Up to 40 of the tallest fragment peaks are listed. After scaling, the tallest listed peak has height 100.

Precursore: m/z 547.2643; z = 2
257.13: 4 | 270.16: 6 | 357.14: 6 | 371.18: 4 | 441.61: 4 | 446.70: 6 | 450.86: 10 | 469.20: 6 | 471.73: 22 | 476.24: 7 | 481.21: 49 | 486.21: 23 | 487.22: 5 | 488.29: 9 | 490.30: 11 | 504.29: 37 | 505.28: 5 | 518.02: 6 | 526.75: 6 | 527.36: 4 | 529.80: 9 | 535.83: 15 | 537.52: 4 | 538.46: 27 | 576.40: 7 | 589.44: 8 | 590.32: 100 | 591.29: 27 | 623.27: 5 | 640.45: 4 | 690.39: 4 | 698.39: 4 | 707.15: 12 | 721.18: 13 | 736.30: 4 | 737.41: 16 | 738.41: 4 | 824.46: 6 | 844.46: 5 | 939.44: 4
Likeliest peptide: GPDSFPFNGR (prob. 0.90)
Mods: none; Molecular formula: C49H68N14O15; Explained intensity: 52%; Bonds covered: 4 of 9
Peak assignments: 270.16 [b(3)], 357.14 [b(4)], 486.21 [b(5)-H2O], 504.29 [b(5)], 505.28 [b(5) iso1], 538.46 [precursor-H2O++], 590.32 [y(5)], 591.29 [y(5) iso1], 737.41 [y(6)], 738.41 [y(6) iso1], 824.46 [y(7)], 844.46 [b(8)-H2O], 939.44 [y(8)]

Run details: Conditions of this sample: organism: Azotobacter chroococcum; strain: NCIMB 8003; material: cells. enzyme=trypsin. Note that the data were acquired on Orbitrap Fusion with CID fragmentation. Low-resolution MS/MS; allow 0.5 m/z on fragment masses.